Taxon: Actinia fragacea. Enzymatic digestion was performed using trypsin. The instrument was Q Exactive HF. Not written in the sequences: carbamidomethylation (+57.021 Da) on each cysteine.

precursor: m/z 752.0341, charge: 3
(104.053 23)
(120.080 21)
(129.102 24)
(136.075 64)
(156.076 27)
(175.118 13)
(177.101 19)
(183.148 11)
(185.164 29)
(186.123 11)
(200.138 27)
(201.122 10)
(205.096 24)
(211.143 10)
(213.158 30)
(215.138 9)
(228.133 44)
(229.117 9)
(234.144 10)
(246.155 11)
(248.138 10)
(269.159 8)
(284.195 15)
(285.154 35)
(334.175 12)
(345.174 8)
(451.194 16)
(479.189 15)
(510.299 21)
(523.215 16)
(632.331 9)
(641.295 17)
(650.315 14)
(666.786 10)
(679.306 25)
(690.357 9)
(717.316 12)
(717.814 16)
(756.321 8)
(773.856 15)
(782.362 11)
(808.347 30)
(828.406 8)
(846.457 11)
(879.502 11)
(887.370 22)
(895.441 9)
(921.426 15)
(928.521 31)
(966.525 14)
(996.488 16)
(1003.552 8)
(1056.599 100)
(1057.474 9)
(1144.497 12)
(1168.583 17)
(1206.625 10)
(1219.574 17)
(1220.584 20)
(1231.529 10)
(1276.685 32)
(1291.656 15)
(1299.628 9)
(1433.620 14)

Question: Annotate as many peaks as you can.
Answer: 104.05 is imm. M | 120.08 is imm. F | 136.08 is imm. Y | 175.12 is y1 | 246.16 is y2 | 248.14 is a2 | 334.18 is internal GYL | 345.17 is internal SSGI | 479.19 is b4-NH3 | 641.30 is y5 | 666.79 is y12 2+ | 690.36 is b6-H2O | 717.32 is y13 2+ | 717.81 is y13 2+ isotope | 756.32 is y6 | 773.86 is y14 2+ | 1057.47 is y9 | 1144.50 is y10 | 1231.53 is y11 | 1433.62 is y13

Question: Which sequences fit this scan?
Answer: QFGYLVLTTSSGIMDHEEAR
Certainty: confident, 99%

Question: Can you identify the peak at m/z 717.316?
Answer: The identity of the m/z 717.316 peak is y13 2+: the last 13 residues (TTSSGIMDHEEAR), charge 2+.

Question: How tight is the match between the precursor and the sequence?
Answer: Since the calculated m/z is 752.0318, the error works out to +3.1 ppm.

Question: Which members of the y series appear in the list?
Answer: y1, y2, y5, y6, y9, y10, y11, y12, y13 and y14.

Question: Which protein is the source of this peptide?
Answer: 40S ribosomal protein S15a-like (LOC116303416, A0A6P8IRB2, Actinia tenebrosa), residues 98 to 117.